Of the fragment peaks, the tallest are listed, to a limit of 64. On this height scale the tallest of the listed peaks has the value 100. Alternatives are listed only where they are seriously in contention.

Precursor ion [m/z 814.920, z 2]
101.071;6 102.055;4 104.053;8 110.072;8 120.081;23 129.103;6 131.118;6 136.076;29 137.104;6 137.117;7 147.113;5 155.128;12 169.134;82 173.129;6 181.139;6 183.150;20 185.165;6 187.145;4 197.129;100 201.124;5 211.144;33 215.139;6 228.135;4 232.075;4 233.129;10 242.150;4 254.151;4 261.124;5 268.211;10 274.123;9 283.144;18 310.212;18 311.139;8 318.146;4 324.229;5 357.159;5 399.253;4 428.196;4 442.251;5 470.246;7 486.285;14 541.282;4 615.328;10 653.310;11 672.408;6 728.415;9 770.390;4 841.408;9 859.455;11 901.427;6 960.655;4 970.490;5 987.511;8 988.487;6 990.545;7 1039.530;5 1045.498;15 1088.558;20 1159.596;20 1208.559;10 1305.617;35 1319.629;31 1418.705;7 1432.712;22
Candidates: {"LPLPYGFSAMQGWR(+6.02)": "near certain"}
Molecular formula: C71[13C]6H111N19O18S | Monoisotopic mass: 1627.8276 Da | Intensity explained: 28% | Cleavages seen: 7 of 13 | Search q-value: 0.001 | Measured neutral mass: 1627.825 Da | Stretches of unproven order: L1-P2, S8-W13
Interpreted peaks:
101.071;6(immonium Q) 102.055;4(?) 104.053;8(immonium M) 110.072;8(?) 120.081;23(immonium F) 129.103;6(?) 131.118;6(?) 136.076;29(immonium Y) 137.104;6(?) 137.117;7(?) 147.113;5(?) 155.128;12(?) 169.134;82(?) 173.129;6(?) 181.139;6(y1+) 183.150;20(a2+) 185.165;6(?) 187.145;4(?) 197.129;100(?) 201.124;5(?) 211.144;33(b2+) 215.139;6(?) 228.135;4(?) 232.075;4(?) 233.129;10(?) 242.150;4(?) 254.151;4(?) 261.124;5(?) 268.211;10(?) 274.123;9(?) 283.144;18(?) 310.212;18(?) 311.139;8(?) 318.146;4(internal-PYG) 324.229;5(b3+) 357.159;5(?) 399.253;4(?) 428.196;4(?) 442.251;5(?) 470.246;7(?) 486.285;14(?) 541.282;4(?) 615.328;10(?) 653.310;11(y11++) 672.408;6(?) 728.415;9(?) 770.390;4(?) 841.408;9(y7+) 859.455;11(?) 901.427;6(?) 960.655;4(?) 970.490;5(?) 987.511;8(?) 988.487;6(y8+) 990.545;7(?) 1039.530;5(?) 1045.498;15(y9+) 1088.558;20(?) 1159.596;20(?) 1208.559;10(y10+) 1305.617;35(y11+) 1319.629;31(?) 1418.705;7(y12+) 1432.712;22(?)

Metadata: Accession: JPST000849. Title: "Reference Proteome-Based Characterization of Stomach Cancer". Organism: Homo sapiens. Conditions of this sample: strain: SNU-1; material: cells; health: stomach cancer; fraction: fraction 7. Cleaved with trypsin. The instrument was Q Exactive, and the fragmentation method was HCD.